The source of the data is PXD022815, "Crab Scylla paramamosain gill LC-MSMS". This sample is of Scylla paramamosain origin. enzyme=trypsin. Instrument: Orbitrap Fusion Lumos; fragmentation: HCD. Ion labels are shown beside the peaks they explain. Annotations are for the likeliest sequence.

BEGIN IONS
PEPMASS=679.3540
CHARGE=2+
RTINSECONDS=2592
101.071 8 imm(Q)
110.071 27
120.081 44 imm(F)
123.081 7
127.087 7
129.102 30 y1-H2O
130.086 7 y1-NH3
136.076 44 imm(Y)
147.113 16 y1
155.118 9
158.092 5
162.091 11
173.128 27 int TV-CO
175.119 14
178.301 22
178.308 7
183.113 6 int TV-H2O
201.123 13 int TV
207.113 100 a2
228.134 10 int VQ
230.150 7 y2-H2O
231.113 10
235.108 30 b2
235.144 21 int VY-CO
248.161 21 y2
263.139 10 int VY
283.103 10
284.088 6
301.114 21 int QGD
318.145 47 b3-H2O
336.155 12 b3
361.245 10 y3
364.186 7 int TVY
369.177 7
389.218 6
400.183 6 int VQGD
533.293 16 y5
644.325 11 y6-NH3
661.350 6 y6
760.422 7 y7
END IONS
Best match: SFTVYVQGDLTK (firm)
Molecular formula: C62H96N14O20
Monoisotopic mass: 1356.6925 Da
Matched intensity: 78%
Cleavages seen: 8 of 11
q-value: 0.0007
Source protein: N-myc downstream regulated (O3P69_004730, A0AAW0UAY8)
Precursor neutral mass: 1356.693 Da
Stretches of unproven order: S1-F2, V4-Y5, G8-D9